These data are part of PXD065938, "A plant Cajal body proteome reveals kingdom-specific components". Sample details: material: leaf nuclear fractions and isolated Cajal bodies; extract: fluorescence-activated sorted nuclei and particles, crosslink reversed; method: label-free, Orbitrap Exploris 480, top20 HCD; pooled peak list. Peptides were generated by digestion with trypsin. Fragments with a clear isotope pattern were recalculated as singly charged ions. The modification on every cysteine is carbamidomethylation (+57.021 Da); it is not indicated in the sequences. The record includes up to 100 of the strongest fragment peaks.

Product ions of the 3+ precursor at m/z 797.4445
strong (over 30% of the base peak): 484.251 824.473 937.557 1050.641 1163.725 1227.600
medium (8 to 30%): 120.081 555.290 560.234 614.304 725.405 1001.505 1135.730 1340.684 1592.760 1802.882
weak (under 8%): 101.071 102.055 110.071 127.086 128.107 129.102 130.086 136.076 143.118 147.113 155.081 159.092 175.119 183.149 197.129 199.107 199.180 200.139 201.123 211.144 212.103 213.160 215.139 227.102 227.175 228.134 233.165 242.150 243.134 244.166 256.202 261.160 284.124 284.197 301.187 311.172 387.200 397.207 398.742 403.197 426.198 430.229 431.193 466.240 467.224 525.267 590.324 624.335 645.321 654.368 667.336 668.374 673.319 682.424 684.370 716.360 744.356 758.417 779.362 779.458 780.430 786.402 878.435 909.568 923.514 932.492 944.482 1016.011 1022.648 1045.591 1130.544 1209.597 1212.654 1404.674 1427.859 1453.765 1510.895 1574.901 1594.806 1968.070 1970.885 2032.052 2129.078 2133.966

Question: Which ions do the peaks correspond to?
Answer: y1 +R at 175.119; y3 +PD at 387.200; y4 +P at 484.251; y5 +A at 555.290; y6 +L at 668.374; y8 +FE at 944.482; y9 +G at 1001.505; y10 +E at 1130.544; y11 +P at 1227.600; y11++ at 614.304; y12 +L at 1340.684; y13 +I at 1453.765; b7 at 654.368; b8 +A at 725.405; b9 +V at 824.473; b10 +L at 937.557; b11 +I at 1050.641; b12 +L at 1163.725; y4-H2O at 466.240; y4-NH3 at 467.224; y11-H2O at 1209.597; a10 at 909.568; a11 at 1022.648; a12 at 1135.730; internal LP-CO at 183.149; internal PE-CO at 199.107; internal LI-CO at 199.180; internal LN-CO at 200.139; internal LP at 211.144; internal VL at 213.160; internal EL-CO at 215.139; internal PE at 227.102; internal LI at 227.175; internal LN at 228.134; internal EL at 243.134; internal PEG at 284.124; internal AVL at 284.197; internal LPEG at 397.207; internal PEGF at 431.193; internal PEGFE at 560.234; internal PEGFEL at 673.319; E immonium at 102.055; F immonium at 120.081

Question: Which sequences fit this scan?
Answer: RGGLNVGAVLILPEGFELAPPDR (0.99)

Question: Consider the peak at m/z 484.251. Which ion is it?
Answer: The peak at m/z 484.251 is y4: the last 4 residues (PPDR), charge 1+.

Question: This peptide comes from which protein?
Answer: Cytochrome f (petA, Q3C1I8, Nicotiana sylvestris), residues 101 to 123.

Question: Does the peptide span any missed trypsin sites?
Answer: Cleavage was missed after R1, for a total of 1.